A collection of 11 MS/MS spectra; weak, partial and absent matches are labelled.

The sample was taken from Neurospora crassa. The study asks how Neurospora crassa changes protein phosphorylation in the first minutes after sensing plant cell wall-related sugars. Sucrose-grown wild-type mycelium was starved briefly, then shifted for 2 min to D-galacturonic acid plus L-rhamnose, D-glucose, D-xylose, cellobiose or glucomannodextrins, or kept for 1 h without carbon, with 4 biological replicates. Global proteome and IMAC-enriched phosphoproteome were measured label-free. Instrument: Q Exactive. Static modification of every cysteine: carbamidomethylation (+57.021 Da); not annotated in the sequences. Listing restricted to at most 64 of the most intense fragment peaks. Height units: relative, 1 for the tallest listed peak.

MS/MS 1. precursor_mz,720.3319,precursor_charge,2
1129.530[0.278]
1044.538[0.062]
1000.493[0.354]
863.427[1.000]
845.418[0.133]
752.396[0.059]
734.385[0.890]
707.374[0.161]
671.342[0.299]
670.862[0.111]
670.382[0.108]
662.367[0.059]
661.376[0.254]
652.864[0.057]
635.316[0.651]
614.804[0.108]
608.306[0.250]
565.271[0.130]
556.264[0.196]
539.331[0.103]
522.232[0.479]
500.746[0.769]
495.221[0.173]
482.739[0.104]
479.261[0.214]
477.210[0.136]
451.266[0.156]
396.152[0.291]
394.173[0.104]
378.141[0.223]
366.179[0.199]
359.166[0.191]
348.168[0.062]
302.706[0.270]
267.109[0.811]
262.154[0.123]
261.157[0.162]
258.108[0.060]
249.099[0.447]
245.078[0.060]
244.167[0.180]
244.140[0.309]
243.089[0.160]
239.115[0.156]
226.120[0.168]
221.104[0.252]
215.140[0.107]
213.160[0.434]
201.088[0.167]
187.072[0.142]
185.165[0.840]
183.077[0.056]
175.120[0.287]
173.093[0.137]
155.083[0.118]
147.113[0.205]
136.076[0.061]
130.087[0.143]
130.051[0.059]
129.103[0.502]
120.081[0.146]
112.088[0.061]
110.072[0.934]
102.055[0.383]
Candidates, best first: {"IVEHEVIYDS(ph)R": "99%"}
Monoisotopic mass: 1438.6494 Da; Precursor mass error: -0.1 ppm; Backbone bonds with an ion: 5 of 10; Precursor neutral mass: 1438.649 Da; Order not fixed by the main ion series: I1-V2, E3-H4, I7-S10
Annotation:
1129.530[0.278] = y9-H3PO4
1044.538[0.062] = n/a
1000.493[0.354] = y8-H3PO4
863.427[1.000] = y7-H3PO4
845.418[0.133] = n/a
752.396[0.059] = n/a
734.385[0.890] = y6-H3PO4
707.374[0.161] = b6
671.342[0.299] = precursor-H3PO4 2+
670.862[0.111] = n/a
670.382[0.108] = n/a
662.367[0.059] = n/a
661.376[0.254] = n/a
652.864[0.057] = n/a
635.316[0.651] = y5-H3PO4
614.804[0.108] = y10-H3PO4 2+
608.306[0.250] = b5
565.271[0.130] = y9-H3PO4 2+
556.264[0.196] = n/a
539.331[0.103] = n/a
522.232[0.479] = y4-H3PO4
500.746[0.769] = y8-H3PO4 2+
495.221[0.173] = int. VEHE
482.739[0.104] = n/a
479.261[0.214] = b4
477.210[0.136] = n/a
451.266[0.156] = a4
396.152[0.291] = int. EHE
394.173[0.104] = n/a
378.141[0.223] = int. EHE-H2O
366.179[0.199] = int. VEH
359.166[0.191] = y3-H3PO4
348.168[0.062] = int. VEH-H2O
302.706[0.270] = n/a
267.109[0.811] = int. EH
262.154[0.123] = n/a
261.157[0.162] = n/a
258.108[0.060] = n/a
249.099[0.447] = int. EH-H2O
245.078[0.060] = n/a
244.167[0.180] = n/a
244.140[0.309] = y2-H3PO4
243.089[0.160] = n/a
239.115[0.156] = int. EH-CO
226.120[0.168] = n/a
221.104[0.252] = n/a
215.140[0.107] = n/a
213.160[0.434] = b2
201.088[0.167] = n/a
187.072[0.142] = n/a
185.165[0.840] = a2
183.077[0.056] = n/a
175.120[0.287] = y1
173.093[0.137] = n/a
155.083[0.118] = n/a
147.113[0.205] = n/a
136.076[0.061] = Imm-Y
130.087[0.143] = n/a
130.051[0.059] = n/a
129.103[0.502] = n/a
120.081[0.146] = n/a
112.088[0.061] = Imm-R-NH3
110.072[0.934] = Imm-H
102.055[0.383] = Imm-E

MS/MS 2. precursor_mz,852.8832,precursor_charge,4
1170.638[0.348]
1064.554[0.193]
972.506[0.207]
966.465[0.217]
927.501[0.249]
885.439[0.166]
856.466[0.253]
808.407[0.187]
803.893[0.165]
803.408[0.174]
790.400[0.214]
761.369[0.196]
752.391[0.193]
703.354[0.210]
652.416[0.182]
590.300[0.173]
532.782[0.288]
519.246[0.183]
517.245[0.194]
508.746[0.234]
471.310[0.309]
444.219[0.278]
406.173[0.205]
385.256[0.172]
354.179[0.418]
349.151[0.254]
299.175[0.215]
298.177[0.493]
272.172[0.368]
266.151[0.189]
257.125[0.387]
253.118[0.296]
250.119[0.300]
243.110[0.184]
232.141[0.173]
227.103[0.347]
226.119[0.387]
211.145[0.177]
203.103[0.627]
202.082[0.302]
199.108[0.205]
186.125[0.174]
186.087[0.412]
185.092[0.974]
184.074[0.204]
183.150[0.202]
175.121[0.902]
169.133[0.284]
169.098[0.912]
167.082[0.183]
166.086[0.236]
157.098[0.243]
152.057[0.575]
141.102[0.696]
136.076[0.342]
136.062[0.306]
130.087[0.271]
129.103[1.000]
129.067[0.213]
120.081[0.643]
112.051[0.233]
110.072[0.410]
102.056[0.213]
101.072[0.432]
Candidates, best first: unassigned
Precursor neutral mass: 3407.504 Da

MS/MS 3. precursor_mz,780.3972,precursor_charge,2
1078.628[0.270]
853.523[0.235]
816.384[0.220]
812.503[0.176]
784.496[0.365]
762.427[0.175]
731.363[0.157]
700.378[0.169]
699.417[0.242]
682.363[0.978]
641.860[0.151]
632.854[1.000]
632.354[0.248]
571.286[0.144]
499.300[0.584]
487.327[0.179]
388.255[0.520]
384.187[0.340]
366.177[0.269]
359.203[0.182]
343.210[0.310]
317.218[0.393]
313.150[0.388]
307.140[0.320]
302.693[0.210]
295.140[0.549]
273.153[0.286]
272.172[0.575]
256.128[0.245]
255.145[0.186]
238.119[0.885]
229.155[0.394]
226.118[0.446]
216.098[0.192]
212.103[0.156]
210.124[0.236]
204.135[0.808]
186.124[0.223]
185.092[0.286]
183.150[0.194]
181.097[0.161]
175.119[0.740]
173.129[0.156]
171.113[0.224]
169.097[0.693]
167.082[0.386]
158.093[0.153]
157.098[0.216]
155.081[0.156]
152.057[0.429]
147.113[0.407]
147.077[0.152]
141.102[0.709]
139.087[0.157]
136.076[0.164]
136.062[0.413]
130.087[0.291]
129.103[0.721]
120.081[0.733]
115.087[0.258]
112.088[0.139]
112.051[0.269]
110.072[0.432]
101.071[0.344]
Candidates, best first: {"APSQPQS(ph)PSLVALGK": "99%"}
Monoisotopic mass: 1558.7756 Da; Precursor mass error: +2.7 ppm; Backbone bonds with an ion: 9 of 14; Precursor neutral mass: 1558.780 Da; Order not fixed by the main ion series: A1-P2, P5-S7, P8-L10
Annotation:
1078.628[0.270] = y11-H3PO4
853.523[0.235] = y9-H3PO4
816.384[0.220] = n/a
812.503[0.176] = n/a
784.496[0.365] = y8
762.427[0.175] = n/a
731.363[0.157] = n/a
700.378[0.169] = n/a
699.417[0.242] = n/a
682.363[0.978] = n/a
641.860[0.151] = n/a
632.854[1.000] = n/a
632.354[0.248] = n/a
571.286[0.144] = n/a
499.300[0.584] = n/a
487.327[0.179] = y5
388.255[0.520] = y4
384.187[0.340] = b4
366.177[0.269] = b4-H2O
359.203[0.182] = n/a
343.210[0.310] = n/a
317.218[0.393] = y3
313.150[0.388] = int. PSQ
307.140[0.320] = n/a
302.693[0.210] = n/a
295.140[0.549] = int. PSQ-H2O
273.153[0.286] = n/a
272.172[0.575] = n/a
256.128[0.245] = b3
255.145[0.186] = n/a
238.119[0.885] = b3-H2O
229.155[0.394] = n/a
226.118[0.446] = n/a
216.098[0.192] = n/a
212.103[0.156] = n/a
210.124[0.236] = n/a
204.135[0.808] = y2
186.124[0.223] = y2-H2O
185.092[0.286] = n/a
183.150[0.194] = n/a
181.097[0.161] = n/a
175.119[0.740] = n/a
173.129[0.156] = n/a
171.113[0.224] = n/a
169.097[0.693] = b2
167.082[0.386] = n/a
158.093[0.153] = n/a
157.098[0.216] = n/a
155.081[0.156] = n/a
152.057[0.429] = n/a
147.113[0.407] = y1
147.077[0.152] = n/a
141.102[0.709] = a2
139.087[0.157] = n/a
136.076[0.164] = n/a
136.062[0.413] = n/a
130.087[0.291] = y1-NH3
129.103[0.721] = y1-H2O
120.081[0.733] = n/a
115.087[0.258] = n/a
112.088[0.139] = n/a
112.051[0.269] = n/a
110.072[0.432] = n/a
101.071[0.344] = Imm-Q

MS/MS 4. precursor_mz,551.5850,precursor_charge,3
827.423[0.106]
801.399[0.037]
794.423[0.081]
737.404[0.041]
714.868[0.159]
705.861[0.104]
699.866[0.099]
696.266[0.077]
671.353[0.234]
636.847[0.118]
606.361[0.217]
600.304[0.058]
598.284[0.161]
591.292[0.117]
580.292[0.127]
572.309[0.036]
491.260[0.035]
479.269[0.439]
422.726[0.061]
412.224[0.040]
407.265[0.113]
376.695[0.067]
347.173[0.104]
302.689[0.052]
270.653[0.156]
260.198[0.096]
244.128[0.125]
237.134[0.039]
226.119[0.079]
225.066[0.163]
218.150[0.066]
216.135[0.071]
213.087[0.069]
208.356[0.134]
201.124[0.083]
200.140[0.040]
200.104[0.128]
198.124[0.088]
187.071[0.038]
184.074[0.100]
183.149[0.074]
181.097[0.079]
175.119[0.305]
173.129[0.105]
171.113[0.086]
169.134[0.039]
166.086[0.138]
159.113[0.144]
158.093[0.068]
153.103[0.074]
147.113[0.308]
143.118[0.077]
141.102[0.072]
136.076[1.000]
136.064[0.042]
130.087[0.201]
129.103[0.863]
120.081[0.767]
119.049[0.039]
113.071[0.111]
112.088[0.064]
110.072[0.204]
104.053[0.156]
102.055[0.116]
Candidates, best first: {"KDS(ph)VGEYGMAQFLK": "98%"}
Monoisotopic mass: 1651.7317 Da; Precursor mass error: +0.9 ppm; Backbone bonds with an ion: 8 of 13; Precursor neutral mass: 1651.733 Da; Order not fixed by the main ion series: K1-D2, S3-E6, A10-Q11
Annotation:
827.423[0.106] = n/a
801.399[0.037] = n/a
794.423[0.081] = y7
737.404[0.041] = y6
714.868[0.159] = n/a
705.861[0.104] = n/a
699.866[0.099] = n/a
696.266[0.077] = b6
671.353[0.234] = n/a
636.847[0.118] = n/a
606.361[0.217] = y5
600.304[0.058] = n/a
598.284[0.161] = b6-H3PO4
591.292[0.117] = n/a
580.292[0.127] = n/a
572.309[0.036] = n/a
491.260[0.035] = n/a
479.269[0.439] = n/a
422.726[0.061] = n/a
412.224[0.040] = b4-H3PO4
407.265[0.113] = y3
376.695[0.067] = n/a
347.173[0.104] = int. AQF
302.689[0.052] = n/a
270.653[0.156] = n/a
260.198[0.096] = y2
244.128[0.125] = b2
237.134[0.039] = n/a
226.119[0.079] = b2-H2O
225.066[0.163] = n/a
218.150[0.066] = n/a
216.135[0.071] = a2
213.087[0.069] = n/a
208.356[0.134] = n/a
201.124[0.083] = n/a
200.140[0.040] = n/a
200.104[0.128] = n/a
198.124[0.088] = n/a
187.071[0.038] = n/a
184.074[0.100] = n/a
183.149[0.074] = n/a
181.097[0.079] = n/a
175.119[0.305] = n/a
173.129[0.105] = n/a
171.113[0.086] = n/a
169.134[0.039] = n/a
166.086[0.138] = n/a
159.113[0.144] = n/a
158.093[0.068] = n/a
153.103[0.074] = n/a
147.113[0.308] = y1
143.118[0.077] = n/a
141.102[0.072] = n/a
136.076[1.000] = Imm-Y
136.064[0.042] = n/a
130.087[0.201] = y1-NH3
129.103[0.863] = y1-H2O
120.081[0.767] = Imm-F
119.049[0.039] = n/a
113.071[0.111] = n/a
112.088[0.064] = n/a
110.072[0.204] = n/a
104.053[0.156] = Imm-M
102.055[0.116] = Imm-E

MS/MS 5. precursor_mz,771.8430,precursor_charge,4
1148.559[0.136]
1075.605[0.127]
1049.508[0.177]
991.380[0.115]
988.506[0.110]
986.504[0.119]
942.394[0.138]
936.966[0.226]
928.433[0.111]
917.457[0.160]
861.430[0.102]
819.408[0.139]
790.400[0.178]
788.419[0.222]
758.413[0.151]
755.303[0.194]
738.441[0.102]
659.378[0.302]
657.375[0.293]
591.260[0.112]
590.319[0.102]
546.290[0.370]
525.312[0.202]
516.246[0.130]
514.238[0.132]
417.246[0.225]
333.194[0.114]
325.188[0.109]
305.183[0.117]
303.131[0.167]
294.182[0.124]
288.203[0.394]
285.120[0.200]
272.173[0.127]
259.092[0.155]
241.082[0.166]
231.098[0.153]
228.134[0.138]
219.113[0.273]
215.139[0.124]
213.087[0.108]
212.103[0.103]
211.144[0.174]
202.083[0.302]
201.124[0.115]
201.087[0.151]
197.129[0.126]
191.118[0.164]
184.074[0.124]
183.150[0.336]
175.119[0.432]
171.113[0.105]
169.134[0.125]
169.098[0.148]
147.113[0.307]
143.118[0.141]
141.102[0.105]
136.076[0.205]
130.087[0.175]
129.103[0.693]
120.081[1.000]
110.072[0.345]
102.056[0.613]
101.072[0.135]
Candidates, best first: {"RNQDS(ph)GDEEVELDREELAEELEELR selected as M+2": "99%"}
Monoisotopic mass: 3081.3412 Da; Backbone bonds with an ion: 13 of 24; Precursor neutral mass: 3083.343 Da (M+2 peak); Order not fixed by the main ion series: R1-N2, Q3-D4, S5-E9, E11-E16
Annotation:
1148.559[0.136] = n/a
1075.605[0.127] = n/a
1049.508[0.177] = n/a
991.380[0.115] = b16 2+
988.506[0.110] = y8
986.504[0.119] = y16 2+
942.394[0.138] = b16-H3PO4 2+
936.966[0.226] = y15 2+
928.433[0.111] = n/a
917.457[0.160] = y7
861.430[0.102] = n/a
819.408[0.139] = n/a
790.400[0.178] = n/a
788.419[0.222] = y6
758.413[0.151] = n/a
755.303[0.194] = b7-H3PO4
738.441[0.102] = n/a
659.378[0.302] = y5
657.375[0.293] = n/a
591.260[0.112] = n/a
590.319[0.102] = n/a
546.290[0.370] = y4
525.312[0.202] = n/a
516.246[0.130] = n/a
514.238[0.132] = b4
417.246[0.225] = y3
333.194[0.114] = n/a
325.188[0.109] = n/a
305.183[0.117] = n/a
303.131[0.167] = n/a
294.182[0.124] = n/a
288.203[0.394] = y2
285.120[0.200] = n/a
272.173[0.127] = n/a
259.092[0.155] = n/a
241.082[0.166] = n/a
231.098[0.153] = n/a
228.134[0.138] = n/a
219.113[0.273] = n/a
215.139[0.124] = n/a
213.087[0.108] = n/a
212.103[0.103] = n/a
211.144[0.174] = n/a
202.083[0.302] = n/a
201.124[0.115] = n/a
201.087[0.151] = n/a
197.129[0.126] = n/a
191.118[0.164] = n/a
184.074[0.124] = n/a
183.150[0.336] = n/a
175.119[0.432] = y1
171.113[0.105] = n/a
169.134[0.125] = n/a
169.098[0.148] = n/a
147.113[0.307] = n/a
143.118[0.141] = n/a
141.102[0.105] = n/a
136.076[0.205] = b2 2+
130.087[0.175] = n/a
129.103[0.693] = n/a
120.081[1.000] = n/a
110.072[0.345] = n/a
102.056[0.613] = Imm-E
101.072[0.135] = Imm-Q

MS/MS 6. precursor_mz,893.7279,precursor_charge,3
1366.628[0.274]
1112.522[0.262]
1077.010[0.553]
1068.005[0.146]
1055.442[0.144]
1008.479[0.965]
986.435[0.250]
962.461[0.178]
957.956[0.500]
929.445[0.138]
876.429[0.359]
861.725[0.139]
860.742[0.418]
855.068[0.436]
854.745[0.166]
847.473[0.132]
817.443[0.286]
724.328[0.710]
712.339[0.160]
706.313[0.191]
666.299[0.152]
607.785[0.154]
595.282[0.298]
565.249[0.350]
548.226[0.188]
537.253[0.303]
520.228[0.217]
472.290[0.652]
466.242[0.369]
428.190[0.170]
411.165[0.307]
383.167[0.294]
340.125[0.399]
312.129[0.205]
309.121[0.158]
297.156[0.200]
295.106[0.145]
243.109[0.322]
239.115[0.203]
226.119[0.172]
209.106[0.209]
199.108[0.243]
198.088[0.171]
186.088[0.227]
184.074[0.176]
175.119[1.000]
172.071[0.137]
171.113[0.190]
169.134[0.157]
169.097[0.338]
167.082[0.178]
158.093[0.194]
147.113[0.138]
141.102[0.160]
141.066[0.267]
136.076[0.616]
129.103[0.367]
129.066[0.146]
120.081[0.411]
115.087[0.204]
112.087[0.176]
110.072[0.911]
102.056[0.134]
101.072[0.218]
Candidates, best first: unassigned
Precursor neutral mass: 2678.162 Da

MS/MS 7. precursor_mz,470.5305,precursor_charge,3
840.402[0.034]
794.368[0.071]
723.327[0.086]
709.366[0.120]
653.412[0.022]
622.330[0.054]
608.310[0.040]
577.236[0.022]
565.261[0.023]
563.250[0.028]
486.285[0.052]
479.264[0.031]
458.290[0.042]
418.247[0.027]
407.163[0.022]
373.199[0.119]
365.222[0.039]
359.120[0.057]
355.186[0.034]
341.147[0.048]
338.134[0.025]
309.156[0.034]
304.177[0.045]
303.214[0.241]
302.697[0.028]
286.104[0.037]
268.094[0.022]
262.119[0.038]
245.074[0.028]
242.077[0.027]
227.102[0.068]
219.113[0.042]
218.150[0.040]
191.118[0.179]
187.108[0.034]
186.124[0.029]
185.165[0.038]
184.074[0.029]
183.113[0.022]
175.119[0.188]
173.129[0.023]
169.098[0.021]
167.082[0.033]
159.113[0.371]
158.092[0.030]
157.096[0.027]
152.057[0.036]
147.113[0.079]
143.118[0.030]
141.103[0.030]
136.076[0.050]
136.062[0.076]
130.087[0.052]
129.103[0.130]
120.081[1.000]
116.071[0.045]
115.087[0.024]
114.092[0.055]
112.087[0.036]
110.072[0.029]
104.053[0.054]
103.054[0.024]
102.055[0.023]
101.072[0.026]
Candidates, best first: {"SVS(ph)DTMSGFDKR": "75%", "S(ph)VSDTMSGFDKR": "15%", "SVSDT(ph)MSGFDKR": "10%"}
Precursor neutral mass: 1408.570 Da
Annotation under the best match:
840.402[0.034] = y7
794.368[0.071] = n/a
723.327[0.086] = n/a
709.366[0.120] = y6
653.412[0.022] = n/a
622.330[0.054] = y5
608.310[0.040] = n/a
577.236[0.022] = n/a
565.261[0.023] = n/a
563.250[0.028] = y10-H3PO4 2+
486.285[0.052] = n/a
479.264[0.031] = n/a
458.290[0.042] = n/a
418.247[0.027] = y3
407.163[0.022] = int. SGFD
373.199[0.119] = n/a
365.222[0.039] = n/a
359.120[0.057] = n/a
355.186[0.034] = y6 2+
341.147[0.048] = n/a
338.134[0.025] = n/a
309.156[0.034] = n/a
304.177[0.045] = n/a
303.214[0.241] = y2
302.697[0.028] = n/a
286.104[0.037] = n/a
268.094[0.022] = n/a
262.119[0.038] = n/a
245.074[0.028] = n/a
242.077[0.027] = n/a
227.102[0.068] = n/a
219.113[0.042] = n/a
218.150[0.040] = n/a
191.118[0.179] = n/a
187.108[0.034] = b2
186.124[0.029] = n/a
185.165[0.038] = n/a
184.074[0.029] = n/a
183.113[0.022] = n/a
175.119[0.188] = y1
173.129[0.023] = n/a
169.098[0.021] = b2-H2O
167.082[0.033] = n/a
159.113[0.371] = a2
158.092[0.030] = y1-NH3
157.096[0.027] = n/a
152.057[0.036] = n/a
147.113[0.079] = n/a
143.118[0.030] = n/a
141.103[0.030] = n/a
136.076[0.050] = n/a
136.062[0.076] = n/a
130.087[0.052] = n/a
129.103[0.130] = n/a
120.081[1.000] = Imm-F
116.071[0.045] = n/a
115.087[0.024] = n/a
114.092[0.055] = n/a
112.087[0.036] = Imm-R-NH3
110.072[0.029] = n/a
104.053[0.054] = Imm-M
103.054[0.024] = n/a
102.055[0.023] = n/a
101.072[0.026] = n/a

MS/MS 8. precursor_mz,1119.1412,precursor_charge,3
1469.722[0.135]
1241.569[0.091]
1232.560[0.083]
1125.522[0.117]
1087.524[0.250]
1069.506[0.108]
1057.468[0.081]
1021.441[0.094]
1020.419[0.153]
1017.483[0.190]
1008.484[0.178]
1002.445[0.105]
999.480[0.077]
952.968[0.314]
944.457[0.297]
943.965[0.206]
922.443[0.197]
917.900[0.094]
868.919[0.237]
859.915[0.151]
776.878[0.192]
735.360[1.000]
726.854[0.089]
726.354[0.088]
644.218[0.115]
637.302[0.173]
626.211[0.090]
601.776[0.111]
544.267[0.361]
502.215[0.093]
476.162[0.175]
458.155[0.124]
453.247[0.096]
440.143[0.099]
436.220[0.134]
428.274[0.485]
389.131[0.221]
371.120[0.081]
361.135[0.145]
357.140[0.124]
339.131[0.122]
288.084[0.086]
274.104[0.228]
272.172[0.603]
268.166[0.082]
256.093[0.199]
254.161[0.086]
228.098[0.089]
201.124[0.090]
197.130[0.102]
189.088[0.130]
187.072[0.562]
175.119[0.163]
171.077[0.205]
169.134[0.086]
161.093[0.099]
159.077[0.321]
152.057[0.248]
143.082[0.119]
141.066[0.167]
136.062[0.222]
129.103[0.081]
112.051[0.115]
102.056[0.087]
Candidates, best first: unidentified
Precursor neutral mass: 3354.402 Da

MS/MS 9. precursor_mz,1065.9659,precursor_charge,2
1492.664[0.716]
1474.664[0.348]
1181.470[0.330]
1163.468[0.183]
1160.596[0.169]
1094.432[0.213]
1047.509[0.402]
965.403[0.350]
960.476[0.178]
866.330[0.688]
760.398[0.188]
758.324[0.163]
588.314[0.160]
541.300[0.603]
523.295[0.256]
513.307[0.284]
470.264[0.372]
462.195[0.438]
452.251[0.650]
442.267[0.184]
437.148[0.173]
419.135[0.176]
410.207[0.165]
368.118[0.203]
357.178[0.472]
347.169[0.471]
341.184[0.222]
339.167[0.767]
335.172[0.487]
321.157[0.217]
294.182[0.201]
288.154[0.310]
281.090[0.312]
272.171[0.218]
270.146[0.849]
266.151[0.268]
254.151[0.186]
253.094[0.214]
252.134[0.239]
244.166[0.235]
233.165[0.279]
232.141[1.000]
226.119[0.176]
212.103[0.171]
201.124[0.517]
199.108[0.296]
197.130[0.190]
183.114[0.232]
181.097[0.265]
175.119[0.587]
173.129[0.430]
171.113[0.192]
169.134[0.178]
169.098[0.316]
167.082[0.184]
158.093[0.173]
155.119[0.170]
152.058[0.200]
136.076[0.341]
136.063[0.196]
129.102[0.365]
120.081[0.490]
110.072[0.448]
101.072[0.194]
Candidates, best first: {"SISS(ph)LAPTISEVGTMDDDGR": "70%", "SIS(ph)SLAPTISEVGTMDDDGR": "15%", "S(ph)ISSLAPTISEVGTMDDDGR": "10%"}
Precursor neutral mass: 2129.917 Da
Annotation under the best match:
1492.664[0.716] = y14
1474.664[0.348] = y14-H2O
1181.470[0.330] = y11
1163.468[0.183] = y11-H2O
1160.596[0.169] = n/a
1094.432[0.213] = y10
1047.509[0.402] = n/a
965.403[0.350] = y9
960.476[0.178] = n/a
866.330[0.688] = y8
760.398[0.188] = n/a
758.324[0.163] = n/a
588.314[0.160] = n/a
541.300[0.603] = b6-H3PO4
523.295[0.256] = n/a
513.307[0.284] = n/a
470.264[0.372] = b5-H3PO4
462.195[0.438] = y4
452.251[0.650] = n/a
442.267[0.184] = n/a
437.148[0.173] = b4-H2O
419.135[0.176] = n/a
410.207[0.165] = n/a
368.118[0.203] = int. ISS(ph)
357.178[0.472] = b4-H3PO4
347.169[0.471] = y3
341.184[0.222] = n/a
339.167[0.767] = n/a
335.172[0.487] = n/a
321.157[0.217] = n/a
294.182[0.201] = n/a
288.154[0.310] = b3
281.090[0.312] = int. S(ph)L
272.171[0.218] = n/a
270.146[0.849] = b3-H2O
266.151[0.268] = n/a
254.151[0.186] = n/a
253.094[0.214] = int. S(ph)L-CO
252.134[0.239] = n/a
244.166[0.235] = n/a
233.165[0.279] = n/a
232.141[1.000] = y2
226.119[0.176] = n/a
212.103[0.171] = n/a
201.124[0.517] = b2
199.108[0.296] = int. PT
197.130[0.190] = n/a
183.114[0.232] = b2-H2O
181.097[0.265] = int. PT-H2O
175.119[0.587] = y1
173.129[0.430] = a2
171.113[0.192] = int. PT-CO
169.134[0.178] = n/a
169.098[0.316] = int. AP
167.082[0.184] = n/a
158.093[0.173] = y1-NH3
155.119[0.170] = n/a
152.058[0.200] = n/a
136.076[0.341] = n/a
136.063[0.196] = n/a
129.102[0.365] = n/a
120.081[0.490] = n/a
110.072[0.448] = n/a
101.072[0.194] = n/a

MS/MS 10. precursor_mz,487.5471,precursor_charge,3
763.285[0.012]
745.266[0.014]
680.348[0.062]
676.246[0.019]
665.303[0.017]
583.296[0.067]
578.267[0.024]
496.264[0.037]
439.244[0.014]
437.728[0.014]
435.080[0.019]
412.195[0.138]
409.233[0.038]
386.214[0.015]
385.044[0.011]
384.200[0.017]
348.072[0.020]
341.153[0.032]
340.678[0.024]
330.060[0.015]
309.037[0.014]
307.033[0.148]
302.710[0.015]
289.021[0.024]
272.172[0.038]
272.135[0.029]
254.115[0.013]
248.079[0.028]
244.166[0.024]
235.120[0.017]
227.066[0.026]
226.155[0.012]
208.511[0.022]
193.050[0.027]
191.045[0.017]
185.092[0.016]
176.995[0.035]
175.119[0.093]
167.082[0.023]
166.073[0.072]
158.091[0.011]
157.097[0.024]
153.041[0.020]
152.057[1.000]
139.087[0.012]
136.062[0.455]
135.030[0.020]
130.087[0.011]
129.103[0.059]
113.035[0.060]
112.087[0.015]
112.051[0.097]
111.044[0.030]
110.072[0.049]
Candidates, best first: {"RDS(ph)APSSPSSPHR": "95%"}
Monoisotopic mass: 1459.6205 Da; Precursor mass error: -0.7 ppm; Backbone bonds with an ion: 6 of 12; Precursor neutral mass: 1459.619 Da; Order not fixed by the main ion series: R1-D2, S3-S7, P11-H12
Annotation:
763.285[0.012] = b7-H2O
745.266[0.014] = n/a
680.348[0.062] = y6
676.246[0.019] = b6-H2O
665.303[0.017] = n/a
583.296[0.067] = y5
578.267[0.024] = n/a
496.264[0.037] = y4
439.244[0.014] = n/a
437.728[0.014] = n/a
435.080[0.019] = n/a
412.195[0.138] = b4-H3PO4
409.233[0.038] = y3
386.214[0.015] = n/a
385.044[0.011] = n/a
384.200[0.017] = n/a
348.072[0.020] = n/a
341.153[0.032] = n/a
340.678[0.024] = y6 2+
330.060[0.015] = n/a
309.037[0.014] = n/a
307.033[0.148] = n/a
302.710[0.015] = n/a
289.021[0.024] = n/a
272.172[0.038] = n/a
272.135[0.029] = b2
254.115[0.013] = n/a
248.079[0.028] = n/a
244.166[0.024] = n/a
235.120[0.017] = n/a
227.066[0.026] = n/a
226.155[0.012] = n/a
208.511[0.022] = n/a
193.050[0.027] = n/a
191.045[0.017] = n/a
185.092[0.016] = n/a
176.995[0.035] = n/a
175.119[0.093] = y1
167.082[0.023] = n/a
166.073[0.072] = n/a
158.091[0.011] = y1-NH3
157.097[0.024] = n/a
153.041[0.020] = n/a
152.057[1.000] = n/a
139.087[0.012] = n/a
136.062[0.455] = n/a
135.030[0.020] = n/a
130.087[0.011] = n/a
129.103[0.059] = n/a
113.035[0.060] = n/a
112.087[0.015] = Imm-R-NH3
112.051[0.097] = n/a
111.044[0.030] = n/a
110.072[0.049] = Imm-H

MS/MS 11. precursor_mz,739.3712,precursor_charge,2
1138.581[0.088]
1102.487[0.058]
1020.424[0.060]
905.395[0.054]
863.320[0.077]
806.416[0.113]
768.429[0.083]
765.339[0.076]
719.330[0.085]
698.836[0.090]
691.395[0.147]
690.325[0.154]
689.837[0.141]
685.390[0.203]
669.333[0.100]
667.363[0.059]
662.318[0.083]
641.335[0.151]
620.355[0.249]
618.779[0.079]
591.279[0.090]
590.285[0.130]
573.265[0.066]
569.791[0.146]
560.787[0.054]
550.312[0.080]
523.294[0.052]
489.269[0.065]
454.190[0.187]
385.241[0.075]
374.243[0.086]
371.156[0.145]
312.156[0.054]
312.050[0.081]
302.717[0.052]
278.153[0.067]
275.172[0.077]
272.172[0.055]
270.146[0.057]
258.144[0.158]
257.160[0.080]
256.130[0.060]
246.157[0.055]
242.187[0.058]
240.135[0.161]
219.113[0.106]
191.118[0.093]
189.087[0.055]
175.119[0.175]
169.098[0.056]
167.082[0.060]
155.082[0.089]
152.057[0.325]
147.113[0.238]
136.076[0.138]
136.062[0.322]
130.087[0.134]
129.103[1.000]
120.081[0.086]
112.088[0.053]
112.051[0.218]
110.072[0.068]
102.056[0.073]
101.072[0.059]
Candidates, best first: {"KLPGTDT(ph)PVDVQK": "90%", "KLPGT(ph)DTPVDVQK": "5%"}
Monoisotopic mass: 1476.7225 Da; Precursor mass error: +3.6 ppm; Backbone bonds with an ion: 6 of 12; Precursor neutral mass: 1476.728 Da; Order not fixed by the main ion series: K1-L2, P3-T7, P8-V9
Annotation under the best match:
1138.581[0.088] = y11-H3PO4
1102.487[0.058] = n/a
1020.424[0.060] = n/a
905.395[0.054] = n/a
863.320[0.077] = n/a
806.416[0.113] = n/a
768.429[0.083] = y7-H3PO4
765.339[0.076] = n/a
719.330[0.085] = n/a
698.836[0.090] = n/a
691.395[0.147] = n/a
690.325[0.154] = n/a
689.837[0.141] = n/a
685.390[0.203] = y6
669.333[0.100] = n/a
667.363[0.059] = n/a
662.318[0.083] = n/a
641.335[0.151] = n/a
620.355[0.249] = n/a
618.779[0.079] = y11 2+
591.279[0.090] = n/a
590.285[0.130] = n/a
573.265[0.066] = n/a
569.791[0.146] = y11-H3PO4 2+
560.787[0.054] = n/a
550.312[0.080] = n/a
523.294[0.052] = n/a
489.269[0.065] = y4
454.190[0.187] = n/a
385.241[0.075] = n/a
374.243[0.086] = y3
371.156[0.145] = n/a
312.156[0.054] = n/a
312.050[0.081] = n/a
302.717[0.052] = n/a
278.153[0.067] = n/a
275.172[0.077] = y2
272.172[0.055] = n/a
270.146[0.057] = n/a
258.144[0.158] = y2-NH3
257.160[0.080] = y2-H2O
256.130[0.060] = n/a
246.157[0.055] = n/a
242.187[0.058] = b2
240.135[0.161] = n/a
219.113[0.106] = n/a
191.118[0.093] = n/a
189.087[0.055] = n/a
175.119[0.175] = n/a
169.098[0.056] = n/a
167.082[0.060] = n/a
155.082[0.089] = n/a
152.057[0.325] = n/a
147.113[0.238] = y1
136.076[0.138] = n/a
136.062[0.322] = n/a
130.087[0.134] = y1-NH3
129.103[1.000] = y1-H2O
120.081[0.086] = n/a
112.088[0.053] = n/a
112.051[0.218] = n/a
110.072[0.068] = n/a
102.056[0.073] = n/a
101.072[0.059] = Imm-Q